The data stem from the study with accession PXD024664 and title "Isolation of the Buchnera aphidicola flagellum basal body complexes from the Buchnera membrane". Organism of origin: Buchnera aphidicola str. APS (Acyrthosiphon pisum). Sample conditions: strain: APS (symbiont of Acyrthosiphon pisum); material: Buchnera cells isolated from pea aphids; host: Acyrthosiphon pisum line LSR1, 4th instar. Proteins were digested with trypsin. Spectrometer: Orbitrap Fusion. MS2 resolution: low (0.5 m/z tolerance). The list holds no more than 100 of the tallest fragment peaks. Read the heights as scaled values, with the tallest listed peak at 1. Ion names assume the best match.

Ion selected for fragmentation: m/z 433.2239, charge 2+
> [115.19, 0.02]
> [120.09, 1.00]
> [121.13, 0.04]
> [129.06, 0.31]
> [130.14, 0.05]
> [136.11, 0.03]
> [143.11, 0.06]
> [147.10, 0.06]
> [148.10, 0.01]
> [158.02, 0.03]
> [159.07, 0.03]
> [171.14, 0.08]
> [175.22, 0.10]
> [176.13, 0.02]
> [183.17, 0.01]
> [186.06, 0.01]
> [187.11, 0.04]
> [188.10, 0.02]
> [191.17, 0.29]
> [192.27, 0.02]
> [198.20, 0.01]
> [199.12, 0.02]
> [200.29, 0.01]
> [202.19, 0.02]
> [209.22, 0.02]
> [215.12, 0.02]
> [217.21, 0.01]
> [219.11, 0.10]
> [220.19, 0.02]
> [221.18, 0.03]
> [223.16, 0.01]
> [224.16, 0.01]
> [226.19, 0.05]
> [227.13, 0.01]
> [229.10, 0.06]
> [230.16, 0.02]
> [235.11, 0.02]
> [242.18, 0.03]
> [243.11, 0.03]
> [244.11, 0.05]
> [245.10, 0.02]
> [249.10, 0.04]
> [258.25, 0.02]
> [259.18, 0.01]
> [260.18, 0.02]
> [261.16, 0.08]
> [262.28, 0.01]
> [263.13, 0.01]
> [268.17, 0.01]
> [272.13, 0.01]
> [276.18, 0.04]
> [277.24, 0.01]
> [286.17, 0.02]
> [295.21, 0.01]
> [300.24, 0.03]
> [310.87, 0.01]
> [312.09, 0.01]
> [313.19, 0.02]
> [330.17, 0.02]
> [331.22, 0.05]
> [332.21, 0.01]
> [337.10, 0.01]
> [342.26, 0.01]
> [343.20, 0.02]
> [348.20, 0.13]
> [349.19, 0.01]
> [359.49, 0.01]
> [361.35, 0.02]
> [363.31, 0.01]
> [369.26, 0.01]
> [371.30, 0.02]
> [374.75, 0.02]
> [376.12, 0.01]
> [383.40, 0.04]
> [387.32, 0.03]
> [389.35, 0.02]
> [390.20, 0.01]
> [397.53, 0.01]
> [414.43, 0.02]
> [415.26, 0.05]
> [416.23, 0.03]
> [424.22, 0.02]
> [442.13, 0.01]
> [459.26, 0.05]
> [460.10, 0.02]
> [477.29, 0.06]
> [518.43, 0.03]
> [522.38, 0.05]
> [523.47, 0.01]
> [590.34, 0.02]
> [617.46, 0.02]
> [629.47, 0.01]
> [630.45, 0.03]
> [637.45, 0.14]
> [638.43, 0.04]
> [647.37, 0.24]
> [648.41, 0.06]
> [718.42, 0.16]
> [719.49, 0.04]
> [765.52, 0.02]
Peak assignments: 147.10 (y1+ +K), 261.16 (y2+ +N), 348.20 (y3+ +S), 477.29 (y4+ +E), 590.34 (y5+ +L), 647.37 (y6+ +G), 718.42 (y7+ +A), 219.11 (b2+ +FA), 276.18 (b3+ +G), 518.43 (b5+ +LE), 129.06 (y1-H2O+), 244.11 (y2-NH3+), 330.17 (y3-H2O+), 331.22 (y3-NH3+), 459.26 (y4-H2O+), 191.17 (a2+), 460.10 (y4-H2O+ isotope), 648.41 (y6+ isotope)
Assignment: FAGLESNK (99%)
Formula: C38H60N10O13 | Calculated monoisotopic mass: 864.4341 Da | Error: -1.0 ppm | Bonds covered: 7 of 7 | Observed mass: 864.433 Da